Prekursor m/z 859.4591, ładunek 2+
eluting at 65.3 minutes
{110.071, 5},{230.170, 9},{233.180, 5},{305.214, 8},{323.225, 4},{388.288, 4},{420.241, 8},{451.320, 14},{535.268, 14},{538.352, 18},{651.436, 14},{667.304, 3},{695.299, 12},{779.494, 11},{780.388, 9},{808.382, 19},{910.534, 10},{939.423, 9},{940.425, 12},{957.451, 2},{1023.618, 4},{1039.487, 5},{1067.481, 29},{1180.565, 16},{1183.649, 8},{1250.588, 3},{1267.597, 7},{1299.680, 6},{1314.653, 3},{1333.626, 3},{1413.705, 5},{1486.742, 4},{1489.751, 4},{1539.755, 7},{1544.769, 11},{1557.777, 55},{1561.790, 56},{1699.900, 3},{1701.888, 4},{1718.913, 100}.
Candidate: (+304.21)-DDC(+57.02)LMQLSK(+304.21)
Match probability: 99%
Modifications: a TMTpro tag on the N-terminus, carbamidomethylation on C3 and a TMTpro tag on K9
Elemental formula: C60[13C]14H126N14[15N]4O23S2
Calculated monoisotopic mass: 1716.9036 Da
Share of listed intensity explained: 42%
Cleavages seen: 8 of 8
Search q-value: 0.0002
Protein: Lambda-crystallin homolog (Cryl1, Q811X6)
Position in protein: 303-311
Residues the ladder does not order: none
Matched peaks: y1+ (451.320), y2+ (538.352), y3+ (651.436), y4+ (779.494), y5+ (910.534), y6+ (1023.618), y7+ (1183.649), b1+ (420.241), b2+ (535.268), b3+ (695.299), b4+ (808.382), b5+ (939.423), b6+ (1067.481), b7+ (1180.565), b8+ (1267.597), a3+ (667.304), a4+ (780.388), a6+ (1039.487), tag ion (305.214)

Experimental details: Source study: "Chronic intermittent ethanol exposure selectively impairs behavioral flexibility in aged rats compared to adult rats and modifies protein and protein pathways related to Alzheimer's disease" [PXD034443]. This sample is of Rattus norvegicus origin. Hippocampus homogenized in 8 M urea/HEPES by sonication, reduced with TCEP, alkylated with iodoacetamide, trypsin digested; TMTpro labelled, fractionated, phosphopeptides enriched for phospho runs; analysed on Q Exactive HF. Sample conditions: material: hippocampus; time: young adult (8 weeks old at start); tmt mix: ethanol gavage and water gavage rats; fraction: 24. Peptides were generated by digestion with trypsin. Instrument used: Q Exactive HF.